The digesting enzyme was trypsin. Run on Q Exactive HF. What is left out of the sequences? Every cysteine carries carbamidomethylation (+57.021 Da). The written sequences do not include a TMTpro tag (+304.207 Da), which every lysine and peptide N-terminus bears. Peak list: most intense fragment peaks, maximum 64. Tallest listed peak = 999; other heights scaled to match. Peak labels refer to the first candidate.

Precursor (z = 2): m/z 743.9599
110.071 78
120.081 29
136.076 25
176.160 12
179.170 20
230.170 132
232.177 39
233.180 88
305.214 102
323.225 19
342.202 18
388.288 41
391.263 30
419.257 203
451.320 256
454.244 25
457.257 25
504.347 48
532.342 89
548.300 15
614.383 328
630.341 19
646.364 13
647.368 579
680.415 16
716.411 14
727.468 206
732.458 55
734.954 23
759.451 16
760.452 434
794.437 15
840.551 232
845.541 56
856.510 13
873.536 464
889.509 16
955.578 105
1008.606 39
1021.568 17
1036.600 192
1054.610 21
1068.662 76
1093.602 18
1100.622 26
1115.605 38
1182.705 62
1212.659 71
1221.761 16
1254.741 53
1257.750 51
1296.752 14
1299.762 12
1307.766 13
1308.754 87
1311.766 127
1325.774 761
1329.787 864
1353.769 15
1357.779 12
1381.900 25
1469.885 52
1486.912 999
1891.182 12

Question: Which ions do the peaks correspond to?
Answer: {"451.320": "y1 +K", "614.383": "y2 +Y", "727.468": "y3 +L", "840.551": "y4 +L", "955.578": "y5 +D", "1068.662": "y6 +L", "419.257": "b1 +N", "532.342": "b2 +L", "647.368": "b3 +D", "760.452": "b4 +L", "873.536": "b5 +L", "1036.600": "b6 +Y", "630.341": "b3-17", "856.510": "b5-17", "391.263": "a1", "504.347": "a2", "732.458": "a4", "845.541": "a5", "1008.606": "a6", "734.954": "precursor-18^2", "1486.912": "precursor", "342.202": "int(LDL)", "136.076": "immonium Y", "305.214": "whole tag"}

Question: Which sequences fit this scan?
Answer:
- NLDLLYK: 0.99

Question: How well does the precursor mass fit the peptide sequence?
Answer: The calculated m/z is 743.9599, so the error is 0.0 ppm.

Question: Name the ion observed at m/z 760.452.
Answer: m/z 760.452, ion b4, the first 4 residues (NLDL), charge 1+.

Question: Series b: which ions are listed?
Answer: b1, b2, b3, b4, b5 and b6.

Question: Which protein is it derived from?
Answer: Cytoplasmic dynein 1 light intermediate chain 2 (Dync1li2, Q62698), residues 279 to 285; number of other genes with the same peptide: 4.